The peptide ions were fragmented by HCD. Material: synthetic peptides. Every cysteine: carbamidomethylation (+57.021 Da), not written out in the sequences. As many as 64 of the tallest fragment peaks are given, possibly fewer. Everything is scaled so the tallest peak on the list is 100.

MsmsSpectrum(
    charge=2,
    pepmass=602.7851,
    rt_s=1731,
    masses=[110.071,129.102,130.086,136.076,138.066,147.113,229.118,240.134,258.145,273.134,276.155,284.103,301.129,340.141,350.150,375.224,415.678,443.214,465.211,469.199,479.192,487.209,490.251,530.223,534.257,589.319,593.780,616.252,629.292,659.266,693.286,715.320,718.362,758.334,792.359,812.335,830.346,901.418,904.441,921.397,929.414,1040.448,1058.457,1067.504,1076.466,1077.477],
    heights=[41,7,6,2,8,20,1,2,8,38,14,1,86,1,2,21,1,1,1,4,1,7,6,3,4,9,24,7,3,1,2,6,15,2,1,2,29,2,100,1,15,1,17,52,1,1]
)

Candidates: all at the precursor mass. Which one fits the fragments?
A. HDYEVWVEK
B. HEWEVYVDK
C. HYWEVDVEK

C, i.e. HYWEVDVEK.

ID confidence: confident
Matched peaks:
y1: 147.113
y2: 276.155
y3: 375.224
y4: 490.251
y5: 589.319
y6: 718.362
y7: 904.441
y8: 1067.504
y8^2: 534.257
b2: 301.129
b3: 487.209
b4: 616.252
b5: 715.320
b6: 830.346
b6^2: 415.678
b7: 929.414
b7^2: 465.211
b8: 1058.457
y1-H2O: 129.102
y1-NH3: 130.086
y2-H2O: 258.145
b3-H2O: 469.199
b6-H2O: 812.335
b8-H2O: 1040.448
a2: 273.134
a7: 901.418
precursor-H2O^2: 593.780
int. EV: 229.118
int. YW: 350.150
int. EVDV: 443.214
int. YWE: 479.192
int. WEVD: 530.223
imm. H: 110.071
imm. Y: 136.076